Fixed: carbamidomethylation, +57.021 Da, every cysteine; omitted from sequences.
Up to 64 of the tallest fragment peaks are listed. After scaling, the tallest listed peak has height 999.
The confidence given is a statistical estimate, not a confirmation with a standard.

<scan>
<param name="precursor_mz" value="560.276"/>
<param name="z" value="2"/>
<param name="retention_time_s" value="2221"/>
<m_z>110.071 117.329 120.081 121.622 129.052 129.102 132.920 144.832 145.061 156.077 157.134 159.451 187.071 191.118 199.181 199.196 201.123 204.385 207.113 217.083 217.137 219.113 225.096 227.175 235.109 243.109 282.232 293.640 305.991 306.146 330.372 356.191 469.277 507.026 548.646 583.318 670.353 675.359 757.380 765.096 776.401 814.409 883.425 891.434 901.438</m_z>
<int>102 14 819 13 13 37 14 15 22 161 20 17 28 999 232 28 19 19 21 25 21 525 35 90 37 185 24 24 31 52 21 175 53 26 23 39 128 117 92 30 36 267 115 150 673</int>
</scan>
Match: AFSGSSNLLSH, high
PTMs: none | Formula: C48H74N14O17 | Theoretical neutral mass: 1118.5356 Da | Order taken from the database: A1-F2
Peak identities: 110.07 imm(H); 120.08 imm(F); 145.06 internal-SG; 156.08 y1+; 191.12 a2+; 199.18 internal-LL-CO; 201.12 internal-LS; 207.11 internal-FS-CO; 219.11 b2+; 225.10 y2-H2O+; 227.18 internal-LL; 235.11 internal-FS; 243.11 y2+; 306.15 b3+; 356.19 y3+; 469.28 y4+; 583.32 y5+; 670.35 y6+; 757.38 y7+; 814.41 y8+; 883.43 y9-H2O+; 901.44 y9+

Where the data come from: Sampled organism(s): Homo sapiens. The peptide ions were fragmented by HCD.